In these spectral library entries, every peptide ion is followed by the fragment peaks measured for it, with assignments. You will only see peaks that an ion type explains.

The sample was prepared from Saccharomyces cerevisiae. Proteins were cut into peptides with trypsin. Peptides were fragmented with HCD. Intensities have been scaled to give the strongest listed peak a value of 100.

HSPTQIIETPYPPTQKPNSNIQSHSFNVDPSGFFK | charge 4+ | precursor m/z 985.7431
mz = 110.0716 | relInt = 29 | id = immonium H
mz = 120.0810 | relInt = 14 | id = immonium F
mz = 129.1022 | relInt = 15 | id = y1-18
mz = 136.0759 | relInt = 9 | id = immonium Y
mz = 147.1129 | relInt = 11 | id = y1
mz = 197.1033 | relInt = 7 | id = a2
mz = 225.0991 | relInt = 51 | id = b2
mz = 294.1812 | relInt = 12 | id = y2
mz = 309.1562 | relInt = 9 | id = int PTQ-18
mz = 327.1673 | relInt = 9 | id = int PTQ
mz = 440.2485 | relInt = 10 | id = int PTQI
mz = 495.2539 | relInt = 14 | id = b9-18^2
mz = 504.2617 | relInt = 10 | id = b9^2
mz = 551.2549 | relInt = 11 | id = b5
mz = 664.3407 | relInt = 32 | id = b6
mz = 682.3604 | relInt = 100 | id = y6
mz = 691.3303 | relInt = 7 | id = y12^2
mz = 777.4224 | relInt = 14 | id = b7
mz = 797.3813 | relInt = 7 | id = y7
mz = 889.4379 | relInt = 7 | id = b8-17
mz = 891.7824 | relInt = 45 | id = y24^3
mz = 906.4692 | relInt = 17 | id = b8
mz = 981.4824 | relInt = 9 | id = precursor-17^4
mz = 989.5011 | relInt = 26 | id = b9-18
mz = 1007.5201 | relInt = 26 | id = b9
mz = 1010.4887 | relInt = 6 | id = y9
mz = 1061.5078 | relInt = 25 | id = y19^2
mz = 1125.5475 | relInt = 8 | id = y20^2
mz = 1157.5656 | relInt = 6 | id = y10
mz = 1244.5891 | relInt = 13 | id = y11
mz = 1249.6194 | relInt = 10 | id = b11-18
mz = 1250.6003 | relInt = 7 | id = b11-17
mz = 1267.6431 | relInt = 42 | id = b11
mz = 1288.6212 | relInt = 17 | id = y23^2
mz = 1328.6356 | relInt = 7 | id = y24-17^2
mz = 1467.2416 | relInt = 6 | id = y26^2
mz = 1517.7346 | relInt = 6 | id = y27^2
How sure: 99%

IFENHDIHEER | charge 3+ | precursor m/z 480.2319
mz = 102.0556 | relInt = 18 | id = immonium E
mz = 110.0716 | relInt = 100 | id = immonium H
mz = 120.0816 | relInt = 92 | id = immonium F
mz = 175.1206 | relInt = 57 | id = y1
mz = 233.1665 | relInt = 23 | id = a2
mz = 261.1584 | relInt = 18 | id = b2
mz = 285.6371 | relInt = 30 | id = y4^2
mz = 304.1653 | relInt = 35 | id = y2
mz = 433.2043 | relInt = 31 | id = y3
mz = 468.2221 | relInt = 26 | id = y7^2
mz = 516.7366 | relInt = 21 | id = y8-17^2
mz = 525.2461 | relInt = 21 | id = y8^2
mz = 570.2681 | relInt = 51 | id = y4
mz = 663.3062 | relInt = 31 | id = y10^2
mz = 683.3503 | relInt = 42 | id = y5
mz = 781.3539 | relInt = 18 | id = y6-17
mz = 798.3796 | relInt = 54 | id = y6
How sure: 99%